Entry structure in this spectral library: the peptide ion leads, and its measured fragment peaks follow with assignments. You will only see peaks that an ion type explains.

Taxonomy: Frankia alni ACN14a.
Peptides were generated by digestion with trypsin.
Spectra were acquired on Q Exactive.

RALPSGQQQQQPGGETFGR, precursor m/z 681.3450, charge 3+
175.1191	12 = y1
232.1400	6 = y2
257.1242	12 = internal-QQ
313.2334	7 = a3
341.2293	37 = b3
355.7006	3 = b7^2+
370.1700	3 = internal-PSGQ
410.7013	16 = y8^2+
419.7276	3 = b8^2+
465.7239	3 = y9-H2O^2+
480.2547	8 = y4
483.7635	3 = b9^2+
525.3127	8 = b5
582.3351	7 = b6
666.3193	7 = y6
710.3959	19 = b7
723.3402	13 = y7
803.3699	3 = y8-NH3
820.3947	100 = y8
838.4495	16 = b8
931.4361	10 = y9-NH3
966.5112	14 = b9
1066.5769	3 = a10
1076.5211	10 = y10
1094.5742	8 = b10
1194.6281	6 = a11
1222.6248	9 = b11
Match confidence: 0.99